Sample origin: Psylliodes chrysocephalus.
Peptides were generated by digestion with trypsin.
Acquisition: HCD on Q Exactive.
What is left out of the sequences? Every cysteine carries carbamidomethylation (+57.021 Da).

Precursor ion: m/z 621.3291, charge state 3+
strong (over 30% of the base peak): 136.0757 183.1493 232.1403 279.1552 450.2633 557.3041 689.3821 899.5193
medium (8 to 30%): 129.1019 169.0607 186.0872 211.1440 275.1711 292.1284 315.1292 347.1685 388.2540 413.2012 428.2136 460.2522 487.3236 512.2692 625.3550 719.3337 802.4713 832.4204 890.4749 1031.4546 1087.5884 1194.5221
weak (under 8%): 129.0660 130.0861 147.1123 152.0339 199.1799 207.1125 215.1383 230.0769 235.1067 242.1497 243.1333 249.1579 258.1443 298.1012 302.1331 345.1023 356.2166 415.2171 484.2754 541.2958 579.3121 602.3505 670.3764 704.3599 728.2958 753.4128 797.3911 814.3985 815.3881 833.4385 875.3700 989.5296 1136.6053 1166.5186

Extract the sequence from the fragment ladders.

Precursor neutral mass is 1860.965 Da (m/z 621.3291, charge state 3+).

Starting from water plus a proton (19.018), the y series reads from the C-terminus:
y1 147.1123: +128.0945 = K
y2 275.1711: +128.0588 = Q
y3 388.2540: +113.0829 = L/I
y4 487.3236: +99.0696 = V
y5 602.3505: +115.0269 = D
y6 689.3821: +87.0316 = S
y7 802.4713: +113.0892 = L/I
y8 899.5193: +97.0480 = P
y10 1087.5884: +188.0691 = a gap that could be G + M, or S + T
The gap from the last y ion to the whole peptide (MH+) is 774.38, which corresponds to residues left unassigned

Series: b; read from: N-terminus; start: a proton (1.007):
b2 186.0872: +185.0799 = a gap that could be A + N, or G + Q
b3 315.1292: +129.0420 = E
b4 428.2136: +113.0844 = L/I
b5 541.2958: +113.0822 = L/I
b6 704.3599: +163.0641 = Y
b 832.4204: +128.0605 = a gap that could be Q, or A + G

From b 704.3599, y 1087.5884 and the neutral mass: 71.03 = A
From b 832.4204, y 1087.5884 and the neutral mass: 57.03 = G
From b 832.4204, y 899.5193 and the neutral mass: 131.04 = M

Result: [gap 185.0799]ELLYAGMPLSDVLQK, incomplete where a mass is shown. L = Leu or Ile.

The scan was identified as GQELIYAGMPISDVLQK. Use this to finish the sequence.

GQ accounts for the 185.0799 gap (calc. 185.080).
The whole peptide comes to 1860.966 Da, against 1860.965 measured.

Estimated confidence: 99%
Labelled peaks: {"y1": 147.1123, "y2": 275.1711, "y3": 388.2540, "y4": 487.3236, "y5": 602.3505, "y6": 689.3821, "y7": 802.4713, "y8": 899.5193, "y8^2": 450.2633, "y10": 1087.5884, "b2": 186.0872, "b3": 315.1292, "b4": 428.2136, "b5": 541.2958, "b6": 704.3599, "b8": 832.4204, "y1-H2O": 129.1019, "y1-NH3": 130.0861, "y2-NH3": 258.1443, "b2-NH3": 169.0607, "b3-NH3": 298.1012, "b8-NH3": 815.3881, "AG internal": 129.0660, "PI-CO internal": 183.1493, "YA-CO internal": 207.1125, "PI internal": 211.1440, "EL-CO internal": 215.1383, "YA internal": 235.1067, "LQ internal": 242.1497, "EL internal": 243.1333, "YAG internal": 292.1284, "SDV internal": 302.1331, "ELI internal": 356.2166, "PISD internal": 413.2012, "ISDV internal": 415.2171, "QELI internal": 484.2754, "PISDV internal": 512.2692, "PISDVL internal": 625.3550, "immonium Y": 136.0757}